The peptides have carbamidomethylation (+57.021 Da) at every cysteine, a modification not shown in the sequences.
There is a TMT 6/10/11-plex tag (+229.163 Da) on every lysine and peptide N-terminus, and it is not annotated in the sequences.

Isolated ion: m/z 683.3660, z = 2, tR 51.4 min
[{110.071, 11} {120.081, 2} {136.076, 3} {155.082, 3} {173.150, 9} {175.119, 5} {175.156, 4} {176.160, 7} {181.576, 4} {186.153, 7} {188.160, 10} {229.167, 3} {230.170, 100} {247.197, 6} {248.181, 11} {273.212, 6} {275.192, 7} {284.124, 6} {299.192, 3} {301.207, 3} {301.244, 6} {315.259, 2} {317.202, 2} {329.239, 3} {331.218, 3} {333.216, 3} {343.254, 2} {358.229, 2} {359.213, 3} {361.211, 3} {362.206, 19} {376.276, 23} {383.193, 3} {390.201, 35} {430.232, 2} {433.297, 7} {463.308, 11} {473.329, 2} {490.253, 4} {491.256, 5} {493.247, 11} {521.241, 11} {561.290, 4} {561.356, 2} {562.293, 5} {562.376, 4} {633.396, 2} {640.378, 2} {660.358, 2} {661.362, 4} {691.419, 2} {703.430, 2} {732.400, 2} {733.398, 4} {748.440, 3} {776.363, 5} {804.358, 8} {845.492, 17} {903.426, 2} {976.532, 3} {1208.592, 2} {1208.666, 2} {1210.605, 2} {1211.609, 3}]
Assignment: CMPGEVSK
Conf.: 99%
Modifications: only the fixed ones
Elemental formula: C52[13C]8H102N12[15N]2O17S2
Precursor mass error: -1.7 ppm
Explained intensity: 58%
Bonds covered: 7 of 7
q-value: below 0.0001
Protein's organism: Mus musculus
Precursor neutral mass: 1364.717 Da
Order not shown by the fragments: none
What each peak is:
ion	m/z
intact tag	230.170
PGE internal	284.124
a1	362.206
y1	376.276
PGEV internal	383.193
b1	390.201
y2	463.308
a2	493.247
b2	521.241
y3	562.376
y4	691.419
y5	748.440
a5	776.363
b5	804.358
y6	845.492
b6	903.426
y7	976.532

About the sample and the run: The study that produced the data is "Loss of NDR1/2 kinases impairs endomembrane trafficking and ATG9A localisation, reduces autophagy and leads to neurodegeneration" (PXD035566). Species: Mus musculus. Proteins were proteolysed with trypsin. These are HCD spectra acquired on Orbitrap Eclipse.